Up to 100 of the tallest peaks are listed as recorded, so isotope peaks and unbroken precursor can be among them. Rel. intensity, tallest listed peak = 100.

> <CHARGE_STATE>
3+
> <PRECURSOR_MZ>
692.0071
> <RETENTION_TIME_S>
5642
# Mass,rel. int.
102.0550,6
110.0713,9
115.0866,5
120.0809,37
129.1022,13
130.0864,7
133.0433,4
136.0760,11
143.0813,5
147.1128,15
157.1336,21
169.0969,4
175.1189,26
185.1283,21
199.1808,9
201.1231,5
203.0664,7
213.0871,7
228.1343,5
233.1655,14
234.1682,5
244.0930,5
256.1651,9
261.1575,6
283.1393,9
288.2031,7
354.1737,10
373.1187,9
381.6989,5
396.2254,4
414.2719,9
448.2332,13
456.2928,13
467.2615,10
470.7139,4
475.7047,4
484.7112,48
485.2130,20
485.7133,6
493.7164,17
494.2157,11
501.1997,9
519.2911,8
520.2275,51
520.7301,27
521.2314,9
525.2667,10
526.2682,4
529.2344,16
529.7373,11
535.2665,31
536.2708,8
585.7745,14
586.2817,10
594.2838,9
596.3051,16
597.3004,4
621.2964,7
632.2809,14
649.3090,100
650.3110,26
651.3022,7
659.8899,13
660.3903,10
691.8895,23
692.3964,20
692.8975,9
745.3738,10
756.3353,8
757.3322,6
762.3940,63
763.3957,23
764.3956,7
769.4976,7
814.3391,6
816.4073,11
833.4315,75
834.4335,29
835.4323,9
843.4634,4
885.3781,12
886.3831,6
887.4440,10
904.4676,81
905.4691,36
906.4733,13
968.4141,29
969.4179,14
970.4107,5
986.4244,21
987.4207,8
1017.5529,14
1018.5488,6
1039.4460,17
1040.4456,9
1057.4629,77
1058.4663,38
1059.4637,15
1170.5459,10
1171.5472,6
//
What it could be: {"APGQLEC[Carbamidomethyl]ETAIAALNSC[Carbamidomethyl]LR": "high"}
Modifications: carbamidomethylation on C7 and carbamidomethylation on C17
Formula: C85H144N26O30S2
Error: +0.6 ppm
Cleavages seen: 16 of 18
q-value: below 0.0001
Neutral mass: 2072.999 Da
Fragment assignments: y_5 at 649.3090; y_8 at 904.4676; b_10 at 1057.4629; y_7 at 833.4315; y_6 at 762.3940; b_10 isotope at 1058.4663; y_8 isotope at 905.4691; y_4 at 535.2665; b_9-H2O at 968.4141; y_7 isotope at 834.4335; y_1 at 175.1189; y_5 isotope at 650.3110; y_6 isotope at 763.3957; int(AI-CO) at 157.1336; int(AI) at 185.1283; b_9 at 986.4244; b_10-H2O at 1039.4460; b_6 at 596.3051; b_10 2nd isotope at 1059.4637; y_9 at 1017.5529; b_9-H2O isotope at 969.4179; y_5-NH3 at 632.2809; y_8 2nd isotope at 906.4733; y_3 at 448.2332; b_8 at 885.3781; y_7-NH3 at 816.4073; int(PGQLE) at 525.2667; b_5 at 467.2615; b_11 at 1170.5459; y_8-NH3 at 887.4440; b_4 at 354.1737; y_6-NH3 at 745.3738; y_7 2nd isotope at 835.4323; int(AIA) at 256.1651; int(PGQ) at 283.1393; b_10-H2O isotope at 1040.4456; b_9 isotope at 987.4207; y_4 isotope at 536.2708; b_7 at 756.3353; y_6 2nd isotope at 764.3956; y_2 at 288.2031; b_8 isotope at 886.3831; y_9 isotope at 1018.5488; immonium E at 102.0550; b_7 isotope at 757.3322; b_11 isotope at 1171.5472; int(LN) at 228.1343; y_6++ at 381.6989; int(AA) at 143.0813; int(AA-CO) at 115.0866; int(PGQL) at 396.2254; b_2 at 169.0969; int(PGQLE) isotope at 526.2682; immonium C(cam) at 133.0433

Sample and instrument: Species listed for the study: Homo sapiens and Mus musculus. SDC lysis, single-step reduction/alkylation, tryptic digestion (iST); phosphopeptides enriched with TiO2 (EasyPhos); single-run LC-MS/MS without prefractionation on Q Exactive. Experimental condition: material: pancreatic islets. Proteolysis was carried out with trypsin. Recorded with HCD fragmentation (instrument: Q Exactive).